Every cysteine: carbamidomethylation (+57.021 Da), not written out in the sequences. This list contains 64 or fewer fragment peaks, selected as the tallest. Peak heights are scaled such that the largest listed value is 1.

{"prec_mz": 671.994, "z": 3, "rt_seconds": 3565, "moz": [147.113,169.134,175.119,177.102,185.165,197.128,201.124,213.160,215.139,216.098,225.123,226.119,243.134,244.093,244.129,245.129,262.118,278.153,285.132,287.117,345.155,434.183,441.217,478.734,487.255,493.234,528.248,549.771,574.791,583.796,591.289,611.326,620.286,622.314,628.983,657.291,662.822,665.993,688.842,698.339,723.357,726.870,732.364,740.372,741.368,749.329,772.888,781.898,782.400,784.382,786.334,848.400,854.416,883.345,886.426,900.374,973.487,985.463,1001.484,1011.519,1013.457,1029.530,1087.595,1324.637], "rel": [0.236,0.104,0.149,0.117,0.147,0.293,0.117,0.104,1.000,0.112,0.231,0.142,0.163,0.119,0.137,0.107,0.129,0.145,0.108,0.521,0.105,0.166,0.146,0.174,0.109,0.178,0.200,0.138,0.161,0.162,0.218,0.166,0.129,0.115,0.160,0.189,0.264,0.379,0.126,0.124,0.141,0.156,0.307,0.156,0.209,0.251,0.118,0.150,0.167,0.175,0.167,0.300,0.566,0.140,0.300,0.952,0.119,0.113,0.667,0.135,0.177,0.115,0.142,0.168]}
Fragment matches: 287.117 -> y2; 434.183 -> y3; 620.286 -> y5; 749.329 -> y6; 848.400 -> y7; 985.463 -> y8; 493.234 -> y8^2; 549.771 -> y9^2; 1324.637 -> y11; 662.822 -> y11^2; 726.870 -> y12^2; 784.382 -> y13^2; 886.426 -> y15^2; 591.289 -> y15^3; 628.983 -> y16^3; 243.134 -> b2; 1029.530 -> b9; 583.796 -> b10^2; 741.368 -> b13^2; 225.123 -> b2-H2O; 1011.519 -> b9-H2O; 574.791 -> b10-H2O^2; 688.842 -> b12-H2O^2; 732.364 -> b13-H2O^2; 781.898 -> b14-H2O^2; 215.139 -> a2; 665.993 -> precursor-H2O^3; 244.129 -> int. DK; 285.132 -> int. FH; 782.400 -> b14-H2O^2 M+1
Ranked matches:
1) ELGFDKPELHVESVFHM: 99%
Mods: none | Formula: C92H136N22O27S | Share of listed intensity explained: 50% | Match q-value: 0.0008 | Measured neutral mass: 2012.960 Da

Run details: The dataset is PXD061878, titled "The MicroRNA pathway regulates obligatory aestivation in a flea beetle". Sample from Psylliodes chrysocephalus. Sample conditions: material: whole body, adult females (pool of 4). Protein digestion was performed with trypsin. Precursors were fragmented using HCD; instrument: Q Exactive.